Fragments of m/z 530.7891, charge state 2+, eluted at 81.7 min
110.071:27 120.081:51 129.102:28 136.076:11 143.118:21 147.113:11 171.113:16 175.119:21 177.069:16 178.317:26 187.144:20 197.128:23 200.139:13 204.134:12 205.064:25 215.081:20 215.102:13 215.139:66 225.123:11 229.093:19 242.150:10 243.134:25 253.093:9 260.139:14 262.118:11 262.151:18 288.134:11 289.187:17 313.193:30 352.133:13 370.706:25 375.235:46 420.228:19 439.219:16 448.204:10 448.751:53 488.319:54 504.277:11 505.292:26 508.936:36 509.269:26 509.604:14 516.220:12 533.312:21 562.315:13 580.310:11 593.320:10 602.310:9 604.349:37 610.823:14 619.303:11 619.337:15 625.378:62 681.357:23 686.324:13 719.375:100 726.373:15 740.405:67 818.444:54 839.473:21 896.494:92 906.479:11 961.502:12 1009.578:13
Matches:
1) ELVDALMAAK (prob. 0.99)
Mods: none
Monoisotopic mass: 1059.5634 Da
Mass error: +0.2 ppm
Intensity explained: 27%
Measured neutral mass: 1059.564 Da
Residues the ladder does not order: E1-L2
Fragment assignments:
129.10 → y1-H2O
147.11 → y1
200.14 → y2-H2O
215.14 → a2
225.12 → b2-H2O
243.13 → b2
289.19 → y3
420.23 → y4
439.22 → b4-H2O
533.31 → y5
604.35 → y6
719.38 → y7
818.44 → y8
Likely interfering peptide: M[Oxidation]GFNNLGVDHLLSR [z=3] - y1 175.12, b2 205.06, y2 262.15, b3 352.13, y3 375.24, y4 488.32, y5 625.38, y6 740.41, y7 839.47, y8 896.49, y9 1009.58

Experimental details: Sample conditions: organism: Homo sapiens; method: Orbitrap Fusion Lumos, trypsin digest, EThcD. Protease: trypsin. The spectra were recorded with HCD fragmentation.